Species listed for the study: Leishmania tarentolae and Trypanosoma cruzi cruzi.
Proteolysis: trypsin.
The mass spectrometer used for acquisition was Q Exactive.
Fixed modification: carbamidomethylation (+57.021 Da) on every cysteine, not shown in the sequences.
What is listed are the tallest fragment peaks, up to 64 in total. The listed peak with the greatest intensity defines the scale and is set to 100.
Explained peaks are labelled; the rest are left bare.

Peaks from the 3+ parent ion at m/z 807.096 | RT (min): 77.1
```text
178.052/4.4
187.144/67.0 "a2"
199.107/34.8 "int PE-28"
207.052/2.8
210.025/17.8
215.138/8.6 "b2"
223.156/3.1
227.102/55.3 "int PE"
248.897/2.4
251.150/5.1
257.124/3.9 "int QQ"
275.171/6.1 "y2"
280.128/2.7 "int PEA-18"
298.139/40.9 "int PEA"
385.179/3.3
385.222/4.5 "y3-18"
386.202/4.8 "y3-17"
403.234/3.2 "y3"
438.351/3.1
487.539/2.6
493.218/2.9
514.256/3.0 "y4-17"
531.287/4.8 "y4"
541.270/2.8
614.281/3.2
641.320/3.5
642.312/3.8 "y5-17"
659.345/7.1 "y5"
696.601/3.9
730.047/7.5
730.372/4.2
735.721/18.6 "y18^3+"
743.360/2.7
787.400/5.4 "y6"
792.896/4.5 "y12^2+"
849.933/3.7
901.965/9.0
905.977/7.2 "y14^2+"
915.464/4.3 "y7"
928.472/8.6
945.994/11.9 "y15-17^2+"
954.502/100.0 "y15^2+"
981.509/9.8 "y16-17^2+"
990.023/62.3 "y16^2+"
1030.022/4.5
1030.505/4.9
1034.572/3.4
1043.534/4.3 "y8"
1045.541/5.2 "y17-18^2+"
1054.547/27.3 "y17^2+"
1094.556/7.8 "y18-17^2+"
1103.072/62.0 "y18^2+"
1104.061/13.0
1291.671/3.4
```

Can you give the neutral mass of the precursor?
Evaluating 3 × (m/z − 1.00728) gives 2418.266 Da.

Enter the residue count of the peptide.
20 residues in total.

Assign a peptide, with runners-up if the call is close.
TLPEAPLIREQQQQQQQQQK (99%)